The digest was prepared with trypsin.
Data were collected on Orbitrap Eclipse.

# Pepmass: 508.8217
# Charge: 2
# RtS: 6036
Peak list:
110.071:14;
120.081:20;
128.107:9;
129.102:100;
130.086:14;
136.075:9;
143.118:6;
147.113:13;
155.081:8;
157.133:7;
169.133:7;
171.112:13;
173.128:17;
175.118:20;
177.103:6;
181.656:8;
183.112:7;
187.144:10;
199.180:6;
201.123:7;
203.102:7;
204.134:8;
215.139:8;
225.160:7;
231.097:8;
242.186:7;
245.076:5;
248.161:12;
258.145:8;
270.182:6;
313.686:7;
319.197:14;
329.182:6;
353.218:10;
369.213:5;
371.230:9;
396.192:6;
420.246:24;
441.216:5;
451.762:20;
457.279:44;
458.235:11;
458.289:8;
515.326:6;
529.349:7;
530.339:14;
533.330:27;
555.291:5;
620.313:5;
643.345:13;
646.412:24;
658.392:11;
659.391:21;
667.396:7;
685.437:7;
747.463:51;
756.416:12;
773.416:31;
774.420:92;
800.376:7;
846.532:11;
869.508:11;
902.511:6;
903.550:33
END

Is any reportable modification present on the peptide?
No, there is none to report.

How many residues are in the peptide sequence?
10 residues in total.

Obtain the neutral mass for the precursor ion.
Take the m/z, subtract 1.00728, multiply what remains by 2, and you get 1015.629 Da.

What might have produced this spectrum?
LGVTILTATK 0.99

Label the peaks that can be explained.
| m/z | ion |
|---|---|
| 129.102 | y1-H2O |
| 130.086 | y1-NH3 |
| 143.118 | a2 |
| 147.113 | y1 |
| 171.112 | b2 |
| 242.186 | a3 |
| 248.161 | y2 |
| 258.145 | GVT internal |
| 270.182 | b3 |
| 319.197 | y3 |
| 353.218 | b4-H2O |
| 371.230 | b4 |
| 420.246 | y4 |
| 515.326 | y5-H2O |
| 533.330 | y5 |
| 646.412 | y6 |
| 747.463 | y7 |
| 846.532 | y8 |
| 903.550 | y9 |